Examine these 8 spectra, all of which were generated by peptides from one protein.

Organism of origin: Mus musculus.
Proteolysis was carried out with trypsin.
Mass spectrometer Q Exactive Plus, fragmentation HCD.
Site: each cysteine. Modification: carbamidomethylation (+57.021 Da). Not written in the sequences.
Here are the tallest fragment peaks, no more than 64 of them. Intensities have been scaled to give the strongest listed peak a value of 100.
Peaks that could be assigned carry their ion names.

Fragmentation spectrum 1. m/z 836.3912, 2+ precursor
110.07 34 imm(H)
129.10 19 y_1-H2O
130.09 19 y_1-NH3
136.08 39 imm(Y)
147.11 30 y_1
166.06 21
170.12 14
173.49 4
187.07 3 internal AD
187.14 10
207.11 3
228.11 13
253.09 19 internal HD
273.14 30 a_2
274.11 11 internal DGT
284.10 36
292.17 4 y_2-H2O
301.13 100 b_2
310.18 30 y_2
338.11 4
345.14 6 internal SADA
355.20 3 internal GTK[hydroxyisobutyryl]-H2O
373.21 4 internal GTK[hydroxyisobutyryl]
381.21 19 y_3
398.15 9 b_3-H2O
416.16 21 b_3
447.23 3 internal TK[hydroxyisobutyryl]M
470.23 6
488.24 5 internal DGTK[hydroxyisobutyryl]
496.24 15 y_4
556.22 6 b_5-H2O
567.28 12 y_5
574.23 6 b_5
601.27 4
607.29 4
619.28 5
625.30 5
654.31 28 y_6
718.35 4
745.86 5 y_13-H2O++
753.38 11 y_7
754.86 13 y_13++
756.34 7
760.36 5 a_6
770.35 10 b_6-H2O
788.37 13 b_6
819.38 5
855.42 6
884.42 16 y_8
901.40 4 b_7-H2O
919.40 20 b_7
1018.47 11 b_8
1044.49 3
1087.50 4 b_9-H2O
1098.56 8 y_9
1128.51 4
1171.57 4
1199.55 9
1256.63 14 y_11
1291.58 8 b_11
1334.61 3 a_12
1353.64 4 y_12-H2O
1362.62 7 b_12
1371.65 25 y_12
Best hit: YHDGTK[hydroxyisobutyryl]MVSADAYK
Reliability: probable, 90%

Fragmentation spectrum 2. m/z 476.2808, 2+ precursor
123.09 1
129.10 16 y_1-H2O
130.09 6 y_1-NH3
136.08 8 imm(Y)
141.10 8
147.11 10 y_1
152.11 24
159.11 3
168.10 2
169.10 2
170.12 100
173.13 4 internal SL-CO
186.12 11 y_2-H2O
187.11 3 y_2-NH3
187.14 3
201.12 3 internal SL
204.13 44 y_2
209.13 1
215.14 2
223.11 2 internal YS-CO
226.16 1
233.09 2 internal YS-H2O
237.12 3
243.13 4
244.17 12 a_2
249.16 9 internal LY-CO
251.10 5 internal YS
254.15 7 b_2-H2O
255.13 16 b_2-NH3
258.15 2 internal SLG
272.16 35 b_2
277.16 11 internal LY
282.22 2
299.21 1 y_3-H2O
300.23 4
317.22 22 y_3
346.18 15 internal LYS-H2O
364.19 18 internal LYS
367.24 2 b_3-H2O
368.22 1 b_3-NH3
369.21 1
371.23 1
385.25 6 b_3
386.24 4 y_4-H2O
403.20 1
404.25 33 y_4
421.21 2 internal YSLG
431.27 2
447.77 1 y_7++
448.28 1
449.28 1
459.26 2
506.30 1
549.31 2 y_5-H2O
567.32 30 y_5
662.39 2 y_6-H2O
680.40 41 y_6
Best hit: GK[hydroxyisobutyryl]LYSLGK
Reliability: probable, 90%

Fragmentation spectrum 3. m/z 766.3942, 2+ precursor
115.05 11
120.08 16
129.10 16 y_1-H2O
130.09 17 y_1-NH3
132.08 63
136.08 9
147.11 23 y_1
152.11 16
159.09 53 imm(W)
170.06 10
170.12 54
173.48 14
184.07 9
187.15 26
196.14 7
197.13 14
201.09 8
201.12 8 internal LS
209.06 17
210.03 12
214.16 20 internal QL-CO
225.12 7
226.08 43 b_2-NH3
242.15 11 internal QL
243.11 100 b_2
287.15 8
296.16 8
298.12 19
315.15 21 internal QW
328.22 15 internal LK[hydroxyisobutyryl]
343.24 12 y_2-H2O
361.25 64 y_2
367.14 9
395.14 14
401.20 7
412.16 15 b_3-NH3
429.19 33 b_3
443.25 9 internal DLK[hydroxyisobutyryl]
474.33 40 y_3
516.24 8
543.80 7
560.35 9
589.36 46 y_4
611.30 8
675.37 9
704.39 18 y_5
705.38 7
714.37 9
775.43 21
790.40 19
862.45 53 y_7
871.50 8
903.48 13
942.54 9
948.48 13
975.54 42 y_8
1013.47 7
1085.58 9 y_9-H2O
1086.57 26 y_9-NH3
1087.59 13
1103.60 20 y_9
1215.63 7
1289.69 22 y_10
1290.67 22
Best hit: NQWQLSADDLK[hydroxyisobutyryl]K
Reliability: probable, 90%

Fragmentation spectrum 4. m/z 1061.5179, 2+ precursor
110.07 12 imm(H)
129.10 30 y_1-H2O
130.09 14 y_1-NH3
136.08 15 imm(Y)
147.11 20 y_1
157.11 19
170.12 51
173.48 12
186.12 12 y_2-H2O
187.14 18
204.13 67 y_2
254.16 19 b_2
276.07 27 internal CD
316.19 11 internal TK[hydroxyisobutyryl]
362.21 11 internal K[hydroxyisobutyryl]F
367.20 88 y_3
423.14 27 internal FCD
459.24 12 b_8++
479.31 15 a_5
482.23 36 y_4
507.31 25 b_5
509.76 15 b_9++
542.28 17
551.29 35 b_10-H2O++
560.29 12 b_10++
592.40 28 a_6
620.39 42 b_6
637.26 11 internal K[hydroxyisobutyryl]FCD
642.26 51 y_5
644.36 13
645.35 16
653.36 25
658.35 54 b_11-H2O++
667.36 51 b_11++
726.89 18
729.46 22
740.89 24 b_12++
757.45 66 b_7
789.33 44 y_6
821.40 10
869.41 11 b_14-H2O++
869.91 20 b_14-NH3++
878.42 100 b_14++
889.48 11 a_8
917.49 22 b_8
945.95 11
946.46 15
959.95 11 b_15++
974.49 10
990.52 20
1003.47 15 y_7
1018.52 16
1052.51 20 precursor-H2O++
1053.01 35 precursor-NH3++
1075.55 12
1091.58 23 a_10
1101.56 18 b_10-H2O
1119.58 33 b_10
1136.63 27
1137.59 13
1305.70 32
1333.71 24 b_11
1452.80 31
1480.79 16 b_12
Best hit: RPPGVLHCTTK[hydroxyisobutyryl]FCDYGK
Reliability: probable, 90%

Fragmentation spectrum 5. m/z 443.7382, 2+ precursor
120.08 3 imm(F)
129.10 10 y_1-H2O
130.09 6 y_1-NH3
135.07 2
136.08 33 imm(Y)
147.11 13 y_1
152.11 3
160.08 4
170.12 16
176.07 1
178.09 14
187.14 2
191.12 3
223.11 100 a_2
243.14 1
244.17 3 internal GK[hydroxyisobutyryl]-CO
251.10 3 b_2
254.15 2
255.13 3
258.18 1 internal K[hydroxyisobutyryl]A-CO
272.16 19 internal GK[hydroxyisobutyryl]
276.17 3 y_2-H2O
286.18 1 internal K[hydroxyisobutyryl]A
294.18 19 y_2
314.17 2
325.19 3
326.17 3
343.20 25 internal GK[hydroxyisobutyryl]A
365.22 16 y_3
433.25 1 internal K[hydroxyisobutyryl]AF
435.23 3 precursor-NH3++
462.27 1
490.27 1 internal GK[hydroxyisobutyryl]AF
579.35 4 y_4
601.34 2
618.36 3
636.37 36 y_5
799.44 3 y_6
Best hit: SYGK[hydroxyisobutyryl]AFK
Reliability: probable, 90%

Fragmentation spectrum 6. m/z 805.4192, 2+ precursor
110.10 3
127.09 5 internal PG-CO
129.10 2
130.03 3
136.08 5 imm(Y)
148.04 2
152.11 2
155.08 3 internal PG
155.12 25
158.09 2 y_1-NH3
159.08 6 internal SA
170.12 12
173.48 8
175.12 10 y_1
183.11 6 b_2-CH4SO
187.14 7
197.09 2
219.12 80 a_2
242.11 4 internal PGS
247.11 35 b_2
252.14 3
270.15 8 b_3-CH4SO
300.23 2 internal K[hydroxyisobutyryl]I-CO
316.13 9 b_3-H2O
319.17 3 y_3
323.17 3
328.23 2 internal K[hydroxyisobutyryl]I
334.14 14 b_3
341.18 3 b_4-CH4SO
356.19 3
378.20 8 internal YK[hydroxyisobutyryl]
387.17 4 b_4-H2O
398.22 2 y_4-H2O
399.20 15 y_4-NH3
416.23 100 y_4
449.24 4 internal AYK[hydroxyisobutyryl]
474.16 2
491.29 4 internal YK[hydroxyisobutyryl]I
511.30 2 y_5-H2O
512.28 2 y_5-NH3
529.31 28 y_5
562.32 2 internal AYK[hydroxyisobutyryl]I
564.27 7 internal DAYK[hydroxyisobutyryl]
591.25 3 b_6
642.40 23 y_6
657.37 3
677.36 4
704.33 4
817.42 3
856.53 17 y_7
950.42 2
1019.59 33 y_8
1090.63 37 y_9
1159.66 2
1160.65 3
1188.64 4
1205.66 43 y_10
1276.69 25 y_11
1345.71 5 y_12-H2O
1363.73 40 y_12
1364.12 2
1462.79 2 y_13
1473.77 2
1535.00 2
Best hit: M[Oxidation]VSADAYK[hydroxyisobutyryl]IIPGSR
Reliability: probable, 90%

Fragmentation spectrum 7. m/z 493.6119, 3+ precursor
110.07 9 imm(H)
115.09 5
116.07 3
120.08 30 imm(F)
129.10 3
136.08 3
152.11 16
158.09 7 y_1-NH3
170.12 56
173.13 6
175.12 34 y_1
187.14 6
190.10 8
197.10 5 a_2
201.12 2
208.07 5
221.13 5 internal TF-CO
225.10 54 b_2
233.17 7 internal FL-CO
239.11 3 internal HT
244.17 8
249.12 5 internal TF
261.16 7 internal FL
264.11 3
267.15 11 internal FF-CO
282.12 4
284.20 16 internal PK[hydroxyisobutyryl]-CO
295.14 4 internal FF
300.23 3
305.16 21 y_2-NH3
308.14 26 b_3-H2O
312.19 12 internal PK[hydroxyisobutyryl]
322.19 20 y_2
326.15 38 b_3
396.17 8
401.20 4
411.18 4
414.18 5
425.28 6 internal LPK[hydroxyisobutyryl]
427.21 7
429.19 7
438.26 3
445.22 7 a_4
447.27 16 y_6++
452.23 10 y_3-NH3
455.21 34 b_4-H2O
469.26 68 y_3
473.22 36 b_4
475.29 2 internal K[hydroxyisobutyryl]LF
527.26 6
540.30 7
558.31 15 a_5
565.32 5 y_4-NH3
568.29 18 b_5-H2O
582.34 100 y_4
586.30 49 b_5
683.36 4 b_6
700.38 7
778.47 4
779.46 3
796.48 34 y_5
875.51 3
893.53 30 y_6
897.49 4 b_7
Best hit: SHTFLPK[hydroxyisobutyryl]LFFR
Reliability: probable, 90%

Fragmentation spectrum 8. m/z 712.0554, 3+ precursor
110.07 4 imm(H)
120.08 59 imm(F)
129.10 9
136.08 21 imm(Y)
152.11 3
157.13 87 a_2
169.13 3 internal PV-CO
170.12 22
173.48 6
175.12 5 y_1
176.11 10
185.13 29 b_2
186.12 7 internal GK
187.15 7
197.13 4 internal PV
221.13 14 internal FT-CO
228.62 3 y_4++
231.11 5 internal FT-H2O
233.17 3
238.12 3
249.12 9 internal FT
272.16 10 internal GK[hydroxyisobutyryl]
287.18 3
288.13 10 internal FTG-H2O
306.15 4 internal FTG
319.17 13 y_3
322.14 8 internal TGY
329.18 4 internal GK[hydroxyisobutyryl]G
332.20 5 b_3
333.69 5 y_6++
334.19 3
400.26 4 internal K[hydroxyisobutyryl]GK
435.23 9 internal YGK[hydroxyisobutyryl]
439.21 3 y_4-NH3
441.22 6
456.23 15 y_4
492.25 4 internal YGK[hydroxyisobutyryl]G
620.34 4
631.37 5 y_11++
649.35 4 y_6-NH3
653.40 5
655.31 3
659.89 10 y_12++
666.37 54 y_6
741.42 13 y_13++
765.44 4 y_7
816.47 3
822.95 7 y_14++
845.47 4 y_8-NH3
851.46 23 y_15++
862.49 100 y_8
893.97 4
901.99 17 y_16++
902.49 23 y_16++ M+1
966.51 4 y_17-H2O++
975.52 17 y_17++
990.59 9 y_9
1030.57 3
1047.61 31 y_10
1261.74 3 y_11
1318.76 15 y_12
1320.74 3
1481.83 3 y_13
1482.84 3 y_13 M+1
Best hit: AIFTGYYGK[hydroxyisobutyryl]GKPVPIHGSR
Reliability: probable, 90%

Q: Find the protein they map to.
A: 2',3'-cyclic-nucleotide 3'-phosphodiesterase (Cnp, P16330).

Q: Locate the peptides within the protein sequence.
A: SHTFLPKLFFR (9-19), YHDGTKMVSADAYK (74-87), MVSADAYKIIPGSR (80-93), NQWQLSADDLKK (164-175), RPPGVLHCTTKFCDYGK (244-260), SYGKAFK (276-282), GKLYSLGK (369-376), AIFTGYYGKGKPVPIHGSR (391-409).

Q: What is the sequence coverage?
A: 22% of the protein: 94 of 420 residues.